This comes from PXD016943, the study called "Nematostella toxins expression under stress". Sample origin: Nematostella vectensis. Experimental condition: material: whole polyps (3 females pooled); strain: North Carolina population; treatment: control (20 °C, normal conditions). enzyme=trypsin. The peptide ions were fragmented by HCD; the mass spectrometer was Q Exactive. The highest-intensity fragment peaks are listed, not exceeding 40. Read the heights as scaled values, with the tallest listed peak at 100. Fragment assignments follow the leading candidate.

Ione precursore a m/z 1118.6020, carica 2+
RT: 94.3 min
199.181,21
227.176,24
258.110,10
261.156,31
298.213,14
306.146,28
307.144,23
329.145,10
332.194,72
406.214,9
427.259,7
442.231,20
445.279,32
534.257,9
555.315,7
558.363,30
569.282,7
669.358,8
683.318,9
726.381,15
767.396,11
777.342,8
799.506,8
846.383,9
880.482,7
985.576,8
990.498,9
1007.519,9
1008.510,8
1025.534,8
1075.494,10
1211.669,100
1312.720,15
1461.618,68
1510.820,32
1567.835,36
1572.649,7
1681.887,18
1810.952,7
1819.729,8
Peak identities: 261.156 [y_2 +NK] | 332.194 [y_3 +A] | 445.279 [y_4 +I] | 558.363 [y_5 +L] | 799.506 [y_7 +QI] | 985.576 [y_9 +AD] | 1211.669 [y_11 +PE] | 1312.720 [y_12 +T] | 1510.820 [y_14 +PT] | 1567.835 [y_15 +G] | 1681.887 [y_16 +N] | 227.176 [b_2 +II] | 298.213 [b_3 +A] | 427.259 [b_4 +E] | 555.315 [b_6 +GA] | 669.358 [b_7 +N] | 726.381 [b_8 +G] | 1025.534 [b_11 +PTT] | 1007.519 [b_11-H2O] | 1008.510 [b_11-NH3] | 199.181 [a_2] | 258.110 [internal AEG] | 329.145 [internal AEGA]
Suggested sequence: IIAEGANGPTTPEADQILIANK [99%]
Calculated monoisotopic mass: 2235.1747 Da
Error: +6.6 ppm
Matched intensity: 68%
Bonds covered: 14 of 21
Protein match: Glutamate dehydrogenase (NEMVEDRAFT_v1g243194, A7S6F3)
Location: 383-404
Species: Nematostella vectensis
Precursor neutral mass: 2235.189 Da